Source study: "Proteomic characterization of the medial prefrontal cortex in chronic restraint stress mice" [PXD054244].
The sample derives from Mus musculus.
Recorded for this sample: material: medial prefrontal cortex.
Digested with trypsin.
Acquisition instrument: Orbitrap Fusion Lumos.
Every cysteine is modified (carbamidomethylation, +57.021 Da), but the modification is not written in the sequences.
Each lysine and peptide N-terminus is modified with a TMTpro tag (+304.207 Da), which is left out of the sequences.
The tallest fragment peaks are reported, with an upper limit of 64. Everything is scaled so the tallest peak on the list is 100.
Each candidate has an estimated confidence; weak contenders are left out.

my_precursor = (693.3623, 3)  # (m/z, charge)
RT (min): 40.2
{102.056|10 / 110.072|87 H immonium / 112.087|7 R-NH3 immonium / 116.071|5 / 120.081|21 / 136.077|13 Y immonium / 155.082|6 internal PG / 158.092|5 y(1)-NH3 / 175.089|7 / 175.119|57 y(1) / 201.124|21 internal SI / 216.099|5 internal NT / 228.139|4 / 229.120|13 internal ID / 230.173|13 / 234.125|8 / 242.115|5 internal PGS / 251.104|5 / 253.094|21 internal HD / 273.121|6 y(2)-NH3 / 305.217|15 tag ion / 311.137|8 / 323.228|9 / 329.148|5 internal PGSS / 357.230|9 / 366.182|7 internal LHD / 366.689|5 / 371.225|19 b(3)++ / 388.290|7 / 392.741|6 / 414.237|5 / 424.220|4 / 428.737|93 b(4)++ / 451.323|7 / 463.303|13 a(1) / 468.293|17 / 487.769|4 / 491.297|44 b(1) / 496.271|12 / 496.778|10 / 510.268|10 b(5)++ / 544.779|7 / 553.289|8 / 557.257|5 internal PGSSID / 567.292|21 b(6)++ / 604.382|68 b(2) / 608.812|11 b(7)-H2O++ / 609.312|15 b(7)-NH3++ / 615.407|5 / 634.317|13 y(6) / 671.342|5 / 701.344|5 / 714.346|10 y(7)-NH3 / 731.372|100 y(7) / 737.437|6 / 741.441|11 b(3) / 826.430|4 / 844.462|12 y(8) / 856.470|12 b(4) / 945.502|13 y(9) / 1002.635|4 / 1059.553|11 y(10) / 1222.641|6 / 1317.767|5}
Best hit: WLHDYNTLPGSSIDR, probability 99%
Modified residues: only the fixed ones | Chemical formula: C87[13C]7H141N23[15N]2O28 | Calculated monoisotopic mass: 2077.0553 Da | Precursor mass error: +4.7 ppm | Matched intensity: 77% | Backbone bonds with an ion: 10 of 14 | Protein: ATP synthase subunit s, mitochondrial (Dmac2l, Q9CRA7) | Measured neutral mass: 2077.065 Da